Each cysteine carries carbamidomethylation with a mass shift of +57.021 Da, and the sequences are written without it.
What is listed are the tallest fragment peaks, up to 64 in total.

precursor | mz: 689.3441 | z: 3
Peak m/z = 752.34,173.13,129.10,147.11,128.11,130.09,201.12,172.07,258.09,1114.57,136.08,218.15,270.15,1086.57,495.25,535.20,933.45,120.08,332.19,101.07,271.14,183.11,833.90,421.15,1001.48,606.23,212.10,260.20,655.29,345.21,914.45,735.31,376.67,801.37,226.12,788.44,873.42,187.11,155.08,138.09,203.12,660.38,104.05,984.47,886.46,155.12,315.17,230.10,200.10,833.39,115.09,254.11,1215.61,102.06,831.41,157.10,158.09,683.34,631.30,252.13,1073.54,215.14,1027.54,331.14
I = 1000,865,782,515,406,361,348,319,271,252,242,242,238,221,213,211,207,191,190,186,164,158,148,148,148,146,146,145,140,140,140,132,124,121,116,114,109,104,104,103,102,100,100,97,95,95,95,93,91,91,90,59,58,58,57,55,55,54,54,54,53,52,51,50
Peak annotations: 147.11 y_1 +K | 218.15 y_2 +A | 332.19 y_3 +N | 495.25 y_4 +Y | 655.29 y_5 +C | 752.34 y_6 +P | 376.67 y_6++ | 833.39 y_13++ | 933.45 y_15++ +SL | 201.12 b_2 +VT | 831.41 b_7 | 1073.54 b_9 +IE | 129.10 y_1-H2O | 130.09 y_1-NH3 | 315.17 y_3-NH3 | 735.31 y_6-NH3 | 183.11 b_2-H2O | 270.15 b_3-H2O | 173.13 a_2 | 683.34 parent-H2O+++ | 230.10 int PC-CO | 258.09 int PC | 421.15 int PCY | 535.20 int PCYN | 606.23 int PCYNA | 101.07 imm Q | 102.06 imm E | 136.08 imm Y
Match: VTSLCNRIEQIPCYNAK - confident
Modified residues: only the fixed ones
Elemental formula: C87H144N26O28S2
Bonds covered: 10 of 16
Protein match: Nuclear pore complex protein Nup98-Nup96 (Nup98, Q6PFD9)
Position in protein: 1722-1738
Observed mass: 2065.010 Da
Residues whose order the peaks leave open: V1-T2, S3-L4, C5-R7, I8-E9, Q10-I11

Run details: This one is from Mus musculus. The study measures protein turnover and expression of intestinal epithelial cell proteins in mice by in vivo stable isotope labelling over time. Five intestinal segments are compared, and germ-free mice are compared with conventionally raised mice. Sample details: fraction: SAX fraction pH 11. The digestion used trypsin. Fragmentation was carried out by HCD.